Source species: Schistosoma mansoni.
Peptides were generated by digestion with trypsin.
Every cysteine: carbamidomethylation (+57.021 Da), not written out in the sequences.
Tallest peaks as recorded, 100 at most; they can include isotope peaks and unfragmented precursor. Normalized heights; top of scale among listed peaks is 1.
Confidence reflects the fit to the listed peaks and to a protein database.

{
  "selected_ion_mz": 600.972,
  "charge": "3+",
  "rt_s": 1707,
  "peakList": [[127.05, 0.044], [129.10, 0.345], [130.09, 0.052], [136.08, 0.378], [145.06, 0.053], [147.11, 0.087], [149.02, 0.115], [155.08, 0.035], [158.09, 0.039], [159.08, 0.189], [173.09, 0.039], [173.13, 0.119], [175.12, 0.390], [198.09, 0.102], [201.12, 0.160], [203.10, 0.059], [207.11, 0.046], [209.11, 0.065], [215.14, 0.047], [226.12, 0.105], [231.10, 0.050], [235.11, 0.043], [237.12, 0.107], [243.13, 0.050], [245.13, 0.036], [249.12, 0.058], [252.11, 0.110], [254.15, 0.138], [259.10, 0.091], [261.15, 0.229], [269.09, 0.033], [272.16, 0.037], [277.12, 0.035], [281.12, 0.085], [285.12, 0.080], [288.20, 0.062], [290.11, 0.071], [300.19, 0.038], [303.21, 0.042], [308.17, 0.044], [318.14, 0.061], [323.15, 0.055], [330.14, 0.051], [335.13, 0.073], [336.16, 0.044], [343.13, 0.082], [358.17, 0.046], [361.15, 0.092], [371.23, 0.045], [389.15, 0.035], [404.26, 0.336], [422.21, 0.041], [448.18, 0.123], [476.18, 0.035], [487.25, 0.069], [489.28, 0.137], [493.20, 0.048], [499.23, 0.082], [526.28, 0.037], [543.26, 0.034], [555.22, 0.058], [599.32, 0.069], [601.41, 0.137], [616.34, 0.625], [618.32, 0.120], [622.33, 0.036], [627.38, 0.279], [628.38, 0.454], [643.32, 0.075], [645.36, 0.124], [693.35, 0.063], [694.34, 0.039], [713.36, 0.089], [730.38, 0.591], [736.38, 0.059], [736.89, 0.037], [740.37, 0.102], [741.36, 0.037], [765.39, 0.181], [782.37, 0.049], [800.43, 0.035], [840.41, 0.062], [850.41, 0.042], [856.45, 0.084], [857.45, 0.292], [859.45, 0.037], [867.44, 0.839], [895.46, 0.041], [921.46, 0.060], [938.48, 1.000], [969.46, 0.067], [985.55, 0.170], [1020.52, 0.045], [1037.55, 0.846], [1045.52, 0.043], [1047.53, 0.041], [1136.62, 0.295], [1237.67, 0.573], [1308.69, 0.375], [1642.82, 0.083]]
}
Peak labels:
175.12	y1 +R
303.21	y2 +K
404.26	y3 +T
616.34	y5 +PD
730.38	y6 +N
867.44	y7 +H
938.48	y8 +A
1037.55	y9 +V
1136.62	y10 +V
1237.67	y11 +T
1308.69	y12 +A
736.38	y13^2 +Y
1642.82	y15 +GN
159.08	b2 +AS
330.14	b4 +GN
493.20	b5 +Y
158.09	y1-17
599.32	y5-17
713.36	y6-17
850.41	y7-17
1020.52	y9-17
198.09	b3-18
476.18	b5-17
127.05	internal SG-18
145.06	internal SG
155.08	internal AT-18
173.09	internal AT
173.13	internal TV-28
201.12	internal TV
207.11	internal YA-28
235.11	internal YA
252.11	internal HN
254.15	internal ATV-18
259.10	internal SGN
272.16	internal ATV
300.19	internal TVV
308.17	internal VAH
318.14	internal YAT-18
323.15	internal AHN
335.13	internal GNY
336.16	internal YAT
371.23	internal ATVV
422.21	internal VAHN
136.08	immonium Y
Best hit: ASGNYATVVAHNPDTKR
P(correct): 99%
Formula: C76H121N25O26; Share of listed intensity explained: 62%; Backbone bonds with an ion: 13 of 16; Protein: Large ribosomal subunit protein uL2 (G4LY29); Position in protein: 129-145; Protein's organism: Schistosoma mansoni; Observed mass: 1799.894 Da